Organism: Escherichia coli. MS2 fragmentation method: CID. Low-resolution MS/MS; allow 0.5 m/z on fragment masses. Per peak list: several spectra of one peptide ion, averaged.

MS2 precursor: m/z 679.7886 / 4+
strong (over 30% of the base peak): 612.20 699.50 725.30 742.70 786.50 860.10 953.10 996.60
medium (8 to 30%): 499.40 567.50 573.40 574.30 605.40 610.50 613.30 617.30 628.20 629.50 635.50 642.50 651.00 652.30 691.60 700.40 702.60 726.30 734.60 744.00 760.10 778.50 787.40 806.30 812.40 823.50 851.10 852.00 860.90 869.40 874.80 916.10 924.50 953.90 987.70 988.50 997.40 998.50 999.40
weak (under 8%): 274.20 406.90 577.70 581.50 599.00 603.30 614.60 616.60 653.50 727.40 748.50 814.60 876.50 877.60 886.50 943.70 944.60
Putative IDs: {"HMDDIISGEFSSGMM[Oxidation]ADWANDDKK": "medium", "HMDDIISGEFSSGM[Oxidation]MADWANDDKK": "very low"}
Organism: Escherichia coli
Interpreted peaks (first sequence):
406.90  b7 2+
573.40  b10 2+
605.40  y10 2+
612.20  b5
613.30  b5 13C
699.50  y12 2+
702.60  y19 3+
725.30  b6
726.30  b6 13C
742.70  y13 2+
786.50  y14 2+
812.40  b7
860.10  y15 2+
869.40  b8
876.50  y7
924.50  y16 2+
953.10  y17 2+
996.60  y18 2+
998.50  b9
999.40  b9 13C